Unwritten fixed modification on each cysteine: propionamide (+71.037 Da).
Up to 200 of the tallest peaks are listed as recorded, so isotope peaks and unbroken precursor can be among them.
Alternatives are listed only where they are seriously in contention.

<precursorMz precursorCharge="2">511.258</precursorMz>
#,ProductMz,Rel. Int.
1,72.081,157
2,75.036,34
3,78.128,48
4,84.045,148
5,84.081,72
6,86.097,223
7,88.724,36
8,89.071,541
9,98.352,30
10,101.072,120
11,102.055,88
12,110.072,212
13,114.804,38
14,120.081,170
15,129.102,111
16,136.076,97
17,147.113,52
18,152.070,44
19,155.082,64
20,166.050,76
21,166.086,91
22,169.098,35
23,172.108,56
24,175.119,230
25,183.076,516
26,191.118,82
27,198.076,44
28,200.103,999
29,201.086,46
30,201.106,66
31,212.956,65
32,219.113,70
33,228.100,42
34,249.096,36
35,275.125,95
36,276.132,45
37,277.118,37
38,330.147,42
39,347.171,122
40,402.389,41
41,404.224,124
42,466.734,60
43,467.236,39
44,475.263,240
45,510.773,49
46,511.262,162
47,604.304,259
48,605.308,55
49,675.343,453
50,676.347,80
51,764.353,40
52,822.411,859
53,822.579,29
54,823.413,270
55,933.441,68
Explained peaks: 175.12 y1; 404.22 y3; 475.26 y4; 604.30 y5; 675.34 y6; 822.41 y7; 200.10 b2; 347.17 b3; 933.44 y8-NH3; 466.73 y8-H2O++; 183.08 b2-NH3; 330.15 b3-NH3; 172.11 a2; 191.12 internal FA-CO; 201.09 internal AE; 219.11 internal FA; 276.13 internal QF; 84.05 immonium E-H2O; 101.07 immonium Q; 102.06 immonium E; 120.08 immonium F; 201.11 b2 13C; 467.24 y8-H2O++ 13C; 605.31 y5 13C; 676.35 y6 13C; 823.41 y7 13C
Sequence: AQFAEATQR (prob. 0.99)
Modified residues: none; Share of listed intensity explained: 67%; Cleavages seen: 6 of 8; Taxon: Bos taurus

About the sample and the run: Origin (species): Bos taurus. Sample details: strain: German Holstein; material: kidney cortex and medulla; medium: total mixed ration, 15% crude protein. Enzymatic digestion was performed using trypsin. Analysis was carried out on Q Exactive HF.